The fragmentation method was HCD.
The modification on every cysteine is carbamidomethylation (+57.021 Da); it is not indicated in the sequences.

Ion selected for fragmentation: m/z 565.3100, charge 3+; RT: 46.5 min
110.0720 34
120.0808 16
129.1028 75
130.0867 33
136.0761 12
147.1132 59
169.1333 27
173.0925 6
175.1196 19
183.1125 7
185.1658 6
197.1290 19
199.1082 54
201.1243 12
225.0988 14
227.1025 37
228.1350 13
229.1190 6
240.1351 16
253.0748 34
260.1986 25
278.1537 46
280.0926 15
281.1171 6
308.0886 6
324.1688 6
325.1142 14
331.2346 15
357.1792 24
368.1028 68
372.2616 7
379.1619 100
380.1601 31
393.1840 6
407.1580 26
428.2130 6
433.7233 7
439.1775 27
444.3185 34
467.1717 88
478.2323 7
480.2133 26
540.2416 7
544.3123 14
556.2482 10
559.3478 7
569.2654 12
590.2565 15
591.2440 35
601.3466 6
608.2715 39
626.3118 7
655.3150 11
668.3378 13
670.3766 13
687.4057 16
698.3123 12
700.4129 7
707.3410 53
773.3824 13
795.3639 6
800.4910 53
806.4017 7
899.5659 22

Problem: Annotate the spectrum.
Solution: 147.1132 -> y(1), 260.1986 -> y(2), 331.2346 -> y(3), 444.3185 -> y(4), 559.3478 -> y(5), 687.4057 -> y(6), 800.4910 -> y(7), 899.5659 -> y(8), 227.1025 -> b(2), 795.3639 -> b(7), 129.1028 -> y(1)-H2O, 130.0867 -> y(1)-NH3, 199.1082 -> a(2), 324.1688 -> internal SHV, 357.1792 -> internal IQD, 428.2130 -> internal QDIA, 110.0720 -> Imm-H

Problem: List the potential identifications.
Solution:
1. PEKSESHVIQDIALK	99%

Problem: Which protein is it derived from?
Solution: DENN domain-containing protein 10 (DENND10, Q8TCE6), residues 290 to 304.

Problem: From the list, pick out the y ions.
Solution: y1, y2, y3, y4, y5, y6, y7 and y8.

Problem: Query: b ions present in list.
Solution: b2 and b7.